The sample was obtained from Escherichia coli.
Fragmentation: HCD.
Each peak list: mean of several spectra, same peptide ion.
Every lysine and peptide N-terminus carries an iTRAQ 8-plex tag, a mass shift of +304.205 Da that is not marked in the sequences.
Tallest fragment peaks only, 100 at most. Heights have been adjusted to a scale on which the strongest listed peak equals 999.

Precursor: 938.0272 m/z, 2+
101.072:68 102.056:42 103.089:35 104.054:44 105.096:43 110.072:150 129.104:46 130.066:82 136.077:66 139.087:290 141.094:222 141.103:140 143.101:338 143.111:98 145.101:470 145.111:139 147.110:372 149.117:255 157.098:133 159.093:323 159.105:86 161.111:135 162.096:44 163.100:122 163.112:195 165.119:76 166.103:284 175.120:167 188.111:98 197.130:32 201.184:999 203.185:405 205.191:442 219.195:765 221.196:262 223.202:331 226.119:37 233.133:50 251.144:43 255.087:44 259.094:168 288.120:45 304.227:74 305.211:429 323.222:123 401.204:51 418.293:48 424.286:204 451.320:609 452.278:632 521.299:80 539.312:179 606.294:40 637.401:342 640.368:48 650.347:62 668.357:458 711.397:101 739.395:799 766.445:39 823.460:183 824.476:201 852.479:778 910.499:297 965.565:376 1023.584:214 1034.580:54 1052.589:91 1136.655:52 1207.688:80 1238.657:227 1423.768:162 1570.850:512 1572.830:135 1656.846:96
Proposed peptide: FSEAIISGEWK (confidence 0.99)
Mods: only the fixed ones
Molecular formula: C73[13C]14H135N19[15N]2O24
Calculated monoisotopic mass: 1874.0399 Da
Taxon: Escherichia coli
Stretches of unproven order: none
Interpreted peaks: 451.320 y1 | 637.401 y2 | 766.445 y3 | 823.460 y4 | 910.499 y5 | 1023.584 y6 | 1136.655 y7 | 1207.688 y8 | 1423.768 y10 | 452.278 b1 | 539.312 b2 | 668.357 b3 | 739.395 b4 | 852.479 b5 | 965.565 b6 | 1052.589 b7 | 1238.657 b9 | 521.299 b2-H2O | 650.347 b3-H2O | 1034.580 b7-H2O | 424.286 a1 | 640.368 a3 | 711.397 a4 | 824.476 a5 | 288.120 internal SEA | 401.204 internal SEAI | 102.056 E immonium | 159.093 W immonium | 305.211 tag ion